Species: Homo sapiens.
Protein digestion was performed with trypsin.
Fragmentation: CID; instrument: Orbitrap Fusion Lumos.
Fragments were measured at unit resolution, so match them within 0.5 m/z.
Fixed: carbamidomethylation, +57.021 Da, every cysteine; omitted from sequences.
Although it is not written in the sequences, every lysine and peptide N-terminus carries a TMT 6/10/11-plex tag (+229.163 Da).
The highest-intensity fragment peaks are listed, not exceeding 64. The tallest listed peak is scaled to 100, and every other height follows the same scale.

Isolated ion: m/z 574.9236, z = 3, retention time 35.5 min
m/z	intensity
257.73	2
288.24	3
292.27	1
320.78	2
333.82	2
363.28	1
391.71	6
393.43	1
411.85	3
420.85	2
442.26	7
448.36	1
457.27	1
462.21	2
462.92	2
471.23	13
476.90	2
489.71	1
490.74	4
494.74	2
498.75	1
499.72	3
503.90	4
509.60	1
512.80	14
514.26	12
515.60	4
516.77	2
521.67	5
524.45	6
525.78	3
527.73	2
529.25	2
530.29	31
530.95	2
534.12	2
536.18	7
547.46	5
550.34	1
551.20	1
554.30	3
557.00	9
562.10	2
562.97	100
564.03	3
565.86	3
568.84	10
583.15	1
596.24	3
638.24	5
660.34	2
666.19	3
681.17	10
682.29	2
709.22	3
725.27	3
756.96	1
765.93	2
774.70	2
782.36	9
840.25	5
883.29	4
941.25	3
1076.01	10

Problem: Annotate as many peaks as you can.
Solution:
* 288.24 = y(2) +LR
* 514.26 = y(4) +PE
* 681.17 = y(5) +S(+79.97)
* 782.36 = y(6) +T
* 391.71 = y(6)(2+)
* 883.29 = y(7) +T
* 442.26 = y(7)(2+)
* 499.72 = y(8)(2+) +D
* 638.24 = b(3) +YMN
* 725.27 = b(4) +S
* 840.25 = b(5) +D
* 941.25 = b(6) +T
* 471.23 = b(6)(2+)
* 521.67 = b(7)(2+) +T
* 534.12 = y(9)-H2O(2+)
* 462.21 = b(6)-H2O(2+)
* 512.80 = b(7)-H2O(2+)
* 596.24 = b(8)-H2O(2+)
* 709.22 = b(10)-H2O(2+)
* 568.84 = precursor-H2O(3+)
* 682.29 = y(5) M+1

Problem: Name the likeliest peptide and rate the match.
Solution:
1) YMNSDTTS(+79.97)PELR, firm

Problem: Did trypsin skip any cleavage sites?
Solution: No.